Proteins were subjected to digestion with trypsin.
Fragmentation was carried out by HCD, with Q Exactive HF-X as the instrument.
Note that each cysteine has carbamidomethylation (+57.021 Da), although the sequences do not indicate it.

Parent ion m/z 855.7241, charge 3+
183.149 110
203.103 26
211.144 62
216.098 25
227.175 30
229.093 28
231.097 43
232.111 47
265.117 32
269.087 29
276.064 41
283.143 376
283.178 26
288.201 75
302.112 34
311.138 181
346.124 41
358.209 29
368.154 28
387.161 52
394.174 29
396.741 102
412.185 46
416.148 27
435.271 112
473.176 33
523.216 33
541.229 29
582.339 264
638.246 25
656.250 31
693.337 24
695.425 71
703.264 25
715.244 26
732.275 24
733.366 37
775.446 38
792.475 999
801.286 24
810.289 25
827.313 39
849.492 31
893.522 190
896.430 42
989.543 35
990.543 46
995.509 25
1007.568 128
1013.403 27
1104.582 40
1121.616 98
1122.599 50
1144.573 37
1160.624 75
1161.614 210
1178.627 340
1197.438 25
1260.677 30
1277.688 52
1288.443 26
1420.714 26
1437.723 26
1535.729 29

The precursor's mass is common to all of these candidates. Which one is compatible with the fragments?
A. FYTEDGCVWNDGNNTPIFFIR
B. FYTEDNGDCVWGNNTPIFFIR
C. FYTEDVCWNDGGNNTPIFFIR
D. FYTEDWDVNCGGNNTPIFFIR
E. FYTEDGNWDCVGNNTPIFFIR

The answer is FYTEDGNWDCVGNNTPIFFIR, option E.

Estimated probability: 0.99
Fragment annotation: y6 (792.475) | a2 (283.143) | y10 (1178.627) | y4 (582.339) | y10-17 (1161.614) | y7 (893.522) | b2 (311.138) | y8 (1007.568) | y3 (435.271) | internal PI-28 (183.149) | y6(2+) (396.741) | y9 (1121.616) | y2 (288.201) | y10-18 (1160.624) | y5 (695.425) | internal PI (211.144) | y11 (1277.688) | internal GNNT (387.161) | y8-17 (990.543) | b3 (412.185) | internal TE (231.097) | internal DC (276.064) | internal TED (346.124) | y9-17 (1104.582) | b7 (827.313) | y6-17 (775.446) | y8-18 (989.543) | internal WD (302.112) | internal DGNW (473.176) | b4-18 (523.216) | internal YT (265.117) | b5 (656.250) | y11-17 (1260.677) | internal PIF (358.209) | b4 (541.229) | y13-17 (1535.729) | b3-18 (394.174) | internal NN (229.093) | b8 (1013.403) | y12 (1437.723) | y12-17 (1420.714) | internal TE-28 (203.103) | b10 (1288.443) | b5-18 (638.246) | internal NT (216.098) | b7-17 (810.289)